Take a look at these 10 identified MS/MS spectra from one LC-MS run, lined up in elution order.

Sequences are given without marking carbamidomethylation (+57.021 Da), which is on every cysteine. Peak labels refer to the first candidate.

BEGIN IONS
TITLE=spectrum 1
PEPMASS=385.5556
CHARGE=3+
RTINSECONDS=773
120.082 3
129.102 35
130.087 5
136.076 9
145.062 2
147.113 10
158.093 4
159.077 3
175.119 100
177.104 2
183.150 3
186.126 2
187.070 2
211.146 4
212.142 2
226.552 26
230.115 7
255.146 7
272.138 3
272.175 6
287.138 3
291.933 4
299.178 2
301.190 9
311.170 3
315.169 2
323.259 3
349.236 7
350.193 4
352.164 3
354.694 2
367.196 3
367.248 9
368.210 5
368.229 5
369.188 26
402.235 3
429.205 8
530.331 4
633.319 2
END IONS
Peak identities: 147.113 y1, 301.190 y3, 402.235 y4, 530.331 y5, 187.070 b2, 315.169 b3, 429.205 b4, 129.102 y1-H2O, 130.087 y1-NH3, 186.126 y2-H2O, 368.210 b7-H2O++, 159.077 a2
Candidate: DAKNPVKTPGK - 0.99
Theoretical neutral mass: 1153.6455 Da
Matched intensity: 26%
Protein's organism: Fervidobacterium changbaicum

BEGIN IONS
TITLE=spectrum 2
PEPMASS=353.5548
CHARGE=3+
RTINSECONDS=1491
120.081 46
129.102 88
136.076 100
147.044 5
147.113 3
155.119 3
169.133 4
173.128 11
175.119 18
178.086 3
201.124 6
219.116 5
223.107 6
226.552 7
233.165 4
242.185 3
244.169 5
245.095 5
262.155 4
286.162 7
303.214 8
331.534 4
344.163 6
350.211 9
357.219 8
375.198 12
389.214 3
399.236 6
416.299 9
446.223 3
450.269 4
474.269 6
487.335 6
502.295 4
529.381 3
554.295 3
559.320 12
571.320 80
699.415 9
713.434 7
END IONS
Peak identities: 147.113 y1, 303.214 y2, 416.299 y3, 529.381 y4, 399.236 b3, 129.102 y1-H2O
Candidate: RIEMLIRK - 0.90
Theoretical neutral mass: 1057.6430 Da
Matched intensity: 22%
Protein's organism: Fervidobacterium changbaicum

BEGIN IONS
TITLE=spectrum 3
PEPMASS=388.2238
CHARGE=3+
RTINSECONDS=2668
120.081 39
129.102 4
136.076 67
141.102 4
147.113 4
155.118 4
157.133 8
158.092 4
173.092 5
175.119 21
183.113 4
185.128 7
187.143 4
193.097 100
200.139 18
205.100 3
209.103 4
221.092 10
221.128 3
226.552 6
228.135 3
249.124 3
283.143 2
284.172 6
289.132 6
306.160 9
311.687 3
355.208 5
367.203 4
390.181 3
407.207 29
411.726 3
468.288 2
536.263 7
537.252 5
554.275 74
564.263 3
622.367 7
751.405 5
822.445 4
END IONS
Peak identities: 147.113 y1, 284.172 y2, 355.208 y3, 468.288 y4, 622.367 y6, 311.687 y6++, 751.405 y7, 822.445 y8, 411.726 y8++, 228.135 b2, 129.102 y1-H2O, 367.203 y7-H2O++, 200.139 a2
Candidate: NILAEGPLAHK - 0.90
Theoretical neutral mass: 1161.6506 Da
Matched intensity: 14%
Protein's organism: Fervidobacterium changbaicum

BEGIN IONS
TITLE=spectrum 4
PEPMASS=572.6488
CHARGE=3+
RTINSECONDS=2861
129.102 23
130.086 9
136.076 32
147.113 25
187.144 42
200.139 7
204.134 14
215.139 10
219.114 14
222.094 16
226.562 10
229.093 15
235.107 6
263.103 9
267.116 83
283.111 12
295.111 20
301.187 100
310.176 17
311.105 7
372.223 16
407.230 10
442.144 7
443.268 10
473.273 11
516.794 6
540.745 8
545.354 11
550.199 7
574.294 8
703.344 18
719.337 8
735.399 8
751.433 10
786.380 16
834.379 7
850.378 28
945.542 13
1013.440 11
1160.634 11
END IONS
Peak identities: 147.113 y1, 310.176 y2, 407.230 y3, 735.399 y6, 945.542 y8, 473.273 y8++, 516.794 y9++, 1160.634 y11, 215.139 b2, 129.102 y1-H2O, 130.086 y1-NH3, 187.144 a2, 301.187 a3, 200.139 int AK, 229.093 int NN, 136.076 immonium Y
Candidate: TLNNIGASPLEAKPYK - 0.99
Theoretical neutral mass: 1714.9254 Da
Matched intensity: 49%
Protein's organism: Fervidobacterium changbaicum

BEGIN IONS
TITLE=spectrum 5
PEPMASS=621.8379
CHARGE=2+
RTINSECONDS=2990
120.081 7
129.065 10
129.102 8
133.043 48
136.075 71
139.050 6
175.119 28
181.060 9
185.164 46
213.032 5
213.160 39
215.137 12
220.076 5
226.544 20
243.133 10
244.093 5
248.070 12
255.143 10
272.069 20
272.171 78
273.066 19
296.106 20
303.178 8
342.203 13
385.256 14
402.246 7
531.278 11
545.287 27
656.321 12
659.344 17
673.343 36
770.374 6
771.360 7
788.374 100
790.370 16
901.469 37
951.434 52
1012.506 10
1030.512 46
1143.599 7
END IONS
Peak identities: 175.119 y1, 303.178 y2, 402.246 y3, 659.344 y5, 901.469 y7, 1030.512 y8, 1143.599 y9, 213.160 b2, 342.203 b3, 770.374 y6-H2O, 771.360 y6-NH3, 1012.506 y8-H2O, 185.164 a2, 215.137 int LE-CO, 243.133 int LE
Candidate: VLEIEQEVQR - 0.99
Theoretical neutral mass: 1241.6616 Da
Matched intensity: 32%
Protein's organism: Fervidobacterium changbaicum

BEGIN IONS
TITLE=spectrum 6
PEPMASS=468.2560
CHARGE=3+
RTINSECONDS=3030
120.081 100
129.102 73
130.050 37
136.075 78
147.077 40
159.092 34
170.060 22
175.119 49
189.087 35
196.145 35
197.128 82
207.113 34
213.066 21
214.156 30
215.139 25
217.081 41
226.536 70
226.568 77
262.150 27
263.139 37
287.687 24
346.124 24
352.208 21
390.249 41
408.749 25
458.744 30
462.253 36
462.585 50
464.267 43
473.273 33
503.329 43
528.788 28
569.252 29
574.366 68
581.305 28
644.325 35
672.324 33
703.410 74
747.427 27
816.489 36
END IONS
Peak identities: 175.119 y1, 262.150 y2, 390.249 y3, 503.329 y4, 574.366 y5, 287.687 y5++, 703.410 y6, 352.208 y6++, 816.489 y7, 408.749 y7++, 473.273 y8++, 581.305 y10++, 464.267 y8-H2O++, 528.788 y9-H2O++, 569.252 b5-H2O, 214.156 a2, 462.253 p-H2O+++, 462.585 p-NH3+++, 189.087 int SE-CO, 217.081 int SE, 346.124 int SEE
Candidate: QLSEELEALKSR - 0.99
Theoretical neutral mass: 1401.7464 Da
Matched intensity: 47%
Protein's organism: Fervidobacterium changbaicum

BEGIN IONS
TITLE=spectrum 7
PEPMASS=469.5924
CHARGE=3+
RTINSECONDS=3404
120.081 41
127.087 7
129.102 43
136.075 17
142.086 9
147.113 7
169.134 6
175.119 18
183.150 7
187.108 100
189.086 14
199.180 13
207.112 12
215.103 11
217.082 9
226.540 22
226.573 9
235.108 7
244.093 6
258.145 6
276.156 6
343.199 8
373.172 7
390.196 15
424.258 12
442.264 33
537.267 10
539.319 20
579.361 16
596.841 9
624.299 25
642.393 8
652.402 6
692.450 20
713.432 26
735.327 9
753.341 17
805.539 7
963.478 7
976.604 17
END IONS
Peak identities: 175.119 y1, 579.361 y4, 692.450 y5, 805.539 y6, 976.604 y8, 596.841 y10++, 215.103 b2, 187.108 a2, 373.172 int VSEG, 136.075 immonium Y
Candidate: DVSEGNLLYLKR - 0.99
Theoretical neutral mass: 1405.7565 Da
Matched intensity: 35%
Protein's organism: Fervidobacterium changbaicum
Likely also present: DVKVPLESFNEK (3+), giving 147.113 y1, 276.156 y2, 343.199 b3, 537.267 y4, 539.319 b5, 624.299 y5, 652.402 b6, 753.341 y6, 963.478 y8

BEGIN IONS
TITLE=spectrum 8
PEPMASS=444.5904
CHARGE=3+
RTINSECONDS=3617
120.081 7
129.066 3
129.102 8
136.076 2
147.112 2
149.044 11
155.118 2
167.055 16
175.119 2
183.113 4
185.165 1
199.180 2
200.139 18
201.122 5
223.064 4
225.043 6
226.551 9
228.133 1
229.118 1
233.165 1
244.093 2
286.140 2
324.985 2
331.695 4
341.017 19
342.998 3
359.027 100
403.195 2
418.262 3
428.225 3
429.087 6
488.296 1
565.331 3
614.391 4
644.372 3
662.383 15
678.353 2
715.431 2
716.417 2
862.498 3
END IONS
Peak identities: 147.112 y1, 614.391 y5, 715.431 y6, 862.498 y7, 488.296 y8++, 129.066 b2, 244.093 b3, 129.102 y1-H2O, 120.081 immonium F
Candidate: AGDILFTPLKEK - 0.90
Theoretical neutral mass: 1330.7497 Da
Matched intensity: 11%
Protein's organism: Fervidobacterium changbaicum

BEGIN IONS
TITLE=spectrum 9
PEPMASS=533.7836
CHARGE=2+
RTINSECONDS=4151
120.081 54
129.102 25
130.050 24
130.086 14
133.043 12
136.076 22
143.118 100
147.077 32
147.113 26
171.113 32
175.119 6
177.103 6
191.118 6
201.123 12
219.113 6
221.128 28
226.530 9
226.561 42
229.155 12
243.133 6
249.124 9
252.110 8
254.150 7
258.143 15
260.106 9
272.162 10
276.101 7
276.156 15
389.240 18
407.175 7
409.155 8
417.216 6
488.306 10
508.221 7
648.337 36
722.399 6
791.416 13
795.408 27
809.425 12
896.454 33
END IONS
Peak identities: 147.113 y1, 276.156 y2, 389.240 y3, 488.306 y4, 648.337 y5, 795.408 y6, 896.454 y7, 171.113 b2, 272.162 b3, 791.416 b7, 129.102 y1-H2O, 130.086 y1-NH3, 258.143 y2-H2O, 254.150 b3-H2O, 143.118 a2, 221.128 int TF-CO, 243.133 int LE, 249.124 int TF, 260.106 int CV, 407.175 int FCV, 409.155 int TFC, 508.221 int TFCV, 120.081 immonium F, 133.043 immonium C(cam)
Candidate: GLTFCVLEK - 0.99
Theoretical neutral mass: 1065.5529 Da
Matched intensity: 71%
Protein's organism: Fervidobacterium changbaicum

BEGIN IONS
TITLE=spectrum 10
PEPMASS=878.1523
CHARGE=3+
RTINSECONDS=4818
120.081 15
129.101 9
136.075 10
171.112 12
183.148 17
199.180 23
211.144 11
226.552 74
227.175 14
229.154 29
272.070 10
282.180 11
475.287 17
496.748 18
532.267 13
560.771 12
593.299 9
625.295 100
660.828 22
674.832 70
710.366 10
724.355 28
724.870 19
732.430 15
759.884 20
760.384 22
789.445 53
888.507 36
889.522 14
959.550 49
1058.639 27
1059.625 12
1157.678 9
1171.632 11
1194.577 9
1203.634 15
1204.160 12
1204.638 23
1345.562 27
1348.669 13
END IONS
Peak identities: 475.287 y4, 732.430 y7, 789.445 y8, 888.507 y9, 959.550 y10, 1157.678 y12, 1203.634 y24++, 227.175 b2, 129.101 y1-H2O, 229.154 y2-NH3, 1171.632 y24-CH4SO++, 199.180 a2
Candidate: IIPPLITGHEM(+15.99)AGEVVAVGSAVTQVK - 0.90
Theoretical neutral mass: 2631.4306 Da
Matched intensity: 30%
Protein's organism: Fervidobacterium changbaicum

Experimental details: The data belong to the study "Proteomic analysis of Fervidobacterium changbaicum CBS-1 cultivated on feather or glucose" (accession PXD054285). The specimen is from Fervidobacterium changbaicum. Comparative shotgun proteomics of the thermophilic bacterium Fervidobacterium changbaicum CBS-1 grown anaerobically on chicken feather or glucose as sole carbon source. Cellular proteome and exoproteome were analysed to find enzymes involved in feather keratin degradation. Recorded for this sample: strain: CBS-1; genome: CP026721. The proteins had been digested by trypsin. Acquisition was done on Orbitrap Exploris 480.